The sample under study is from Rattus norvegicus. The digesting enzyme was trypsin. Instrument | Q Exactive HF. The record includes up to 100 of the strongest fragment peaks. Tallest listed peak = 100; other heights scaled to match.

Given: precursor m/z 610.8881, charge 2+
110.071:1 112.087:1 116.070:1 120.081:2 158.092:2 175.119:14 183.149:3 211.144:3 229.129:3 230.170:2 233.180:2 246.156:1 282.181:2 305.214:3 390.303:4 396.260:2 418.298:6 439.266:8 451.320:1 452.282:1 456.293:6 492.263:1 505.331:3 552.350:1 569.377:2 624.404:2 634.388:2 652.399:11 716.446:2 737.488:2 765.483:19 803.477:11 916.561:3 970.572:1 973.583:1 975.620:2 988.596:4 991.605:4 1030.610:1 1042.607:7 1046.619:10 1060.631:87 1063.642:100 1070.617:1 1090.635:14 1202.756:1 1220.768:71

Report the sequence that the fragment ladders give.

The precursor m/z of 610.8881 at charge 2+ translates to a neutral mass of 1219.762 Da.

y ions, from the C-terminus, starting at water plus a proton (19.018):
y1 175.119: +156.101 = R
y2 246.156: +71.037 = A
y4 456.293: +210.137 = maybe L/I + P; order not shown
y5 569.377: +113.084 = L/I
y6 716.446: +147.069 = F
y7 803.477: +87.031 = S
From the last y ion up to MH+: 417.29 = L/I with the terminal +304.21

b series from the N-terminal end, starting value H+ (1.007):
b1 418.298: +417.291 = L/I with the terminal +304.21
b2 505.331: +87.033 = S
b3 652.399: +147.068 = F
b4 765.483: +113.084 = L/I
b6 975.620: +210.137 = maybe L/I + P; order not shown
Remainder from the last b ion to MH+ minus water: 227.14 = maybe A + R, or L/I + N, or Q + V; order not shown

Combined: (tmtpro)-LSFL[gap 210.137]AR. These steps give only the mass of each gap. Mass does not tell L from I, so L stands for either.

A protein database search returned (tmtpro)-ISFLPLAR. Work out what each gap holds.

PL accounts for the 210.137 gap (calc. 210.137).
Total: 1219.761 Da calculated, 1219.762 Da from the precursor.

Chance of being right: 0.99
Annotation:
Imm-R-NH3 112.087
Imm-F 120.081
y1-NH3 158.092
y1 175.119
y2-NH3 229.129
y2 246.156
int(PLA) 282.181
tag ion 305.214
a1 390.303
b1 418.298
y4-NH3 439.266
y4 456.293
b2 505.331
y5-NH3 552.350
y5 569.377
a3 624.404
b3-H2O 634.388
b3 652.399
y6 716.446
a4 737.488
b4 765.483
y7 803.477
b6 975.620
p 1220.768